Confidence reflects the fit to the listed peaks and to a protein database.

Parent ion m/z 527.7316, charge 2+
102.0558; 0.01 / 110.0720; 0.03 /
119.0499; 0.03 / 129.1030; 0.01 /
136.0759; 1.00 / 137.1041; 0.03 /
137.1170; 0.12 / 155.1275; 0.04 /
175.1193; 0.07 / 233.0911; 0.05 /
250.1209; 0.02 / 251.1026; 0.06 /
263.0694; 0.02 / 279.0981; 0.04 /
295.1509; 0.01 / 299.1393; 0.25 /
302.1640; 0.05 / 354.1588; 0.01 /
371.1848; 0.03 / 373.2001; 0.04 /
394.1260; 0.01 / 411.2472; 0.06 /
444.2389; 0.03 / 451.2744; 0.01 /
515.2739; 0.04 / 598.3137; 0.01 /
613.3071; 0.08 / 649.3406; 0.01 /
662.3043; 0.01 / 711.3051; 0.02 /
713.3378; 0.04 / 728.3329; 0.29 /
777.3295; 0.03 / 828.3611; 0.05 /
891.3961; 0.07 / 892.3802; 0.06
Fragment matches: 110.0720 is imm H | 136.0759 is imm Y | 175.1193 is y1 | 251.1026 is YN[Deamidated]-28 internal | 279.0981 is YN[Deamidated] internal | 295.1509 is y2-17 | 299.1393 is a2 | 411.2472 is y3 | 613.3071 is y5 | 711.3051 is y6-17 | 728.3329 is y6 | 891.3961 is y7
What it could be: {"YYN[Deamidated]SDVHR": "99%"}
Molecular formula: C46H63N13O16
Share of listed intensity explained: 72%
Backbone bonds with an ion: 5 of 7
Protein match: Spermidine synthase (SRM, P19623)
Organism: Homo sapiens
Measured neutral mass: 1053.449 Da

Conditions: This one is from Homo sapiens. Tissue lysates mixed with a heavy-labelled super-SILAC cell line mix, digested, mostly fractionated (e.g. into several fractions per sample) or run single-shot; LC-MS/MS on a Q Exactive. Proteolysis: trypsin. MS2 fragmentation method: HCD.